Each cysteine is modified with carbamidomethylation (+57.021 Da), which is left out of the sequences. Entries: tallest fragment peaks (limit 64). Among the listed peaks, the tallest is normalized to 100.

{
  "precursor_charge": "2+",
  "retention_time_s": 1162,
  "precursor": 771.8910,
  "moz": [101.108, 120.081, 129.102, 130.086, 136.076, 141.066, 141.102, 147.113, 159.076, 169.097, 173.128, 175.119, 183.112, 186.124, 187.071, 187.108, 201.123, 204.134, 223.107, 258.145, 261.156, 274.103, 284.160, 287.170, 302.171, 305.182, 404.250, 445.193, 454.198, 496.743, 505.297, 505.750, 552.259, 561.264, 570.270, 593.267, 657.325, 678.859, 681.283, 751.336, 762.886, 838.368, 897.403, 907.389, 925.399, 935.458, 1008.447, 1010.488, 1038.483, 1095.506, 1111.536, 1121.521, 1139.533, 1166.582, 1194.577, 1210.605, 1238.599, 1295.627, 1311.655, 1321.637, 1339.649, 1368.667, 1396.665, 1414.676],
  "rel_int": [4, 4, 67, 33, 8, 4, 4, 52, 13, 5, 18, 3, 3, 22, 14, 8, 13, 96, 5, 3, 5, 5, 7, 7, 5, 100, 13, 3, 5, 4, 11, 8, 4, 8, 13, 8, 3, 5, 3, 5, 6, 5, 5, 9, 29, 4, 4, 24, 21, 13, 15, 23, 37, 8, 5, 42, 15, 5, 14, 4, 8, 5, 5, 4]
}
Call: GESYRGTSSITVTGK
P(correct): 99%
Could also be: none in contention
Molecular formula: C64H107N19O25
Mass error: -0.7 ppm
Bonds covered: 11 of 14
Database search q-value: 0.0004
Source protein: Plasminogen (PLG, A0A9L0SQ87)
Residues: 449-463
Neutral mass: 1541.767 Da
Residues the ladder does not order: G1-E2, Y4-R5, G6-T7
Fragment matches: 101.108 [imm(K)] | 129.102 [y1-H2O+] | 130.086 [y1-NH3+] | 136.076 [imm(Y)] | 147.113 [y1+] | 159.076 [a2+] | 173.128 [int. SI-CO] | 183.112 [int. SI-H2O] | 186.124 [y2-H2O+] | 187.071 [b2+] | 187.108 [y2-NH3+] | 201.123 [int. SI] | 204.134 [y2+] | 258.145 [int. VTG] | 274.103 [b3+] | 284.160 [int. SIT-H2O] | 287.170 [y3-H2O+] | 302.171 [int. SIT] | 305.182 [y3+] | 404.250 [y4+] | 454.198 [b9-H2O++] | 505.297 [y5+] | 561.264 [b11-H2O++] | 570.270 [b11++] | 593.267 [b5+] | 678.859 [y13++] | 751.336 [b7+] | 762.886 [parent-H2O++] | 838.368 [b8+] | 897.403 [a9+] | 907.389 [b9-H2O+] | 925.399 [b9+] | 1010.488 [a10+] | 1038.483 [b10+] | 1111.536 [a11+] | 1121.521 [b11-H2O+] | 1139.533 [b11+] | 1210.605 [a12+] | 1238.599 [b12+] | 1311.655 [a13+] | 1321.637 [b13-H2O+] | 1339.649 [b13+] | 1368.667 [a14+] | 1396.665 [b14+]

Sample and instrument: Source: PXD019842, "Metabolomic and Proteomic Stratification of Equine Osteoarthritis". Source species: Equus caballus. Experimental condition: material: synovial fluid; extract: ProteoMiner depleted. For digestion, trypsin was used. Measured on Q Exactive.